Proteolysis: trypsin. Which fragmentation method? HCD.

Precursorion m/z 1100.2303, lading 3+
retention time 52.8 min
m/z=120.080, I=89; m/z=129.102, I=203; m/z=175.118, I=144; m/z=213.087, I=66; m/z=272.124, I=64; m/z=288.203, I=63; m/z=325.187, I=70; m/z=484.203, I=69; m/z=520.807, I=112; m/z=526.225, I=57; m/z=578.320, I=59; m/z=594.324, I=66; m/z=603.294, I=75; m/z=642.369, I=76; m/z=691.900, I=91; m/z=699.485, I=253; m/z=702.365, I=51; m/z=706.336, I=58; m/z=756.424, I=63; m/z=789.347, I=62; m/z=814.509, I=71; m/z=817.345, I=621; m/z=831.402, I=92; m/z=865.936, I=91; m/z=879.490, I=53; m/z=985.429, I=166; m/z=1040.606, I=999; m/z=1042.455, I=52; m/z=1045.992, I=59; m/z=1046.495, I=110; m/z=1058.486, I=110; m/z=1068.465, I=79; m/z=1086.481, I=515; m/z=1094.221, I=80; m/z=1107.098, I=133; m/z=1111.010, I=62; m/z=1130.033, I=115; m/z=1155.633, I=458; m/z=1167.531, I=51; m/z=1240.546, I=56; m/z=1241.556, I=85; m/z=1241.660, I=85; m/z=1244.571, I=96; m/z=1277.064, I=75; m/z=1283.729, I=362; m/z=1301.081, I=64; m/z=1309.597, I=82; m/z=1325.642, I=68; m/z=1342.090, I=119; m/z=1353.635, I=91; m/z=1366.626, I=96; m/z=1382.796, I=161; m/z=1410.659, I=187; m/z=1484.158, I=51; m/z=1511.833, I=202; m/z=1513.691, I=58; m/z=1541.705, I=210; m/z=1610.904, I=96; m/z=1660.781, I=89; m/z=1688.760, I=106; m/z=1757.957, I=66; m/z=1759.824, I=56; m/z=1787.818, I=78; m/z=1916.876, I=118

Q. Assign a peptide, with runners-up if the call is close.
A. [Gln->pyro-Glu]-QREEYQPATPGLGMFVEVKDPEDKVILAR (high)

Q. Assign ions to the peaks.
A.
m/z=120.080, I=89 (F immonium); m/z=129.102, I=203 (unassigned); m/z=175.118, I=144 (y1); m/z=213.087, I=66 (internal DP); m/z=272.124, I=64 (unassigned); m/z=288.203, I=63 (unassigned); m/z=325.187, I=70 (internal PGLG); m/z=484.203, I=69 (unassigned); m/z=520.807, I=112 (y9++); m/z=526.225, I=57 (b4); m/z=578.320, I=59 (y10++); m/z=594.324, I=66 (unassigned); m/z=603.294, I=75 (internal PGLGMF); m/z=642.369, I=76 (y11++); m/z=691.900, I=91 (y12++); m/z=699.485, I=253 (y6); m/z=702.365, I=51 (unassigned); m/z=706.336, I=58 (unassigned); m/z=756.424, I=63 (y13++); m/z=789.347, I=62 (a6); m/z=814.509, I=71 (y7); m/z=817.345, I=621 (b6); m/z=831.402, I=92 (unassigned); m/z=865.936, I=91 (unassigned); m/z=879.490, I=53 (y15++); m/z=985.429, I=166 (b8); m/z=1040.606, I=999 (y9); m/z=1042.455, I=52 (unassigned); m/z=1045.992, I=59 (unassigned); m/z=1046.495, I=110 (unassigned); m/z=1058.486, I=110 (a9); m/z=1068.465, I=79 (b9-H2O); m/z=1086.481, I=515 (b9); m/z=1094.221, I=80 (prec-H2O+++); m/z=1107.098, I=133 (y20++); m/z=1111.010, I=62 (unassigned); m/z=1130.033, I=115 (b20++); m/z=1155.633, I=458 (y10); m/z=1167.531, I=51 (unassigned); m/z=1240.546, I=56 (b11); m/z=1241.556, I=85 (b11 isotope); m/z=1241.660, I=85 (y23++); m/z=1244.571, I=96 (unassigned); m/z=1277.064, I=75 (unassigned); m/z=1283.729, I=362 (y11); m/z=1301.081, I=64 (unassigned); m/z=1309.597, I=82 (unassigned); m/z=1325.642, I=68 (a12); m/z=1342.090, I=119 (unassigned); m/z=1353.635, I=91 (b12); m/z=1366.626, I=96 (unassigned); m/z=1382.796, I=161 (y12); m/z=1410.659, I=187 (b13); m/z=1484.158, I=51 (unassigned); m/z=1511.833, I=202 (y13); m/z=1513.691, I=58 (unassigned); m/z=1541.705, I=210 (b14); m/z=1610.904, I=96 (y14); m/z=1660.781, I=89 (a15); m/z=1688.760, I=106 (b15); m/z=1757.957, I=66 (y15); m/z=1759.824, I=56 (unassigned); m/z=1787.818, I=78 (b16); m/z=1916.876, I=118 (b17)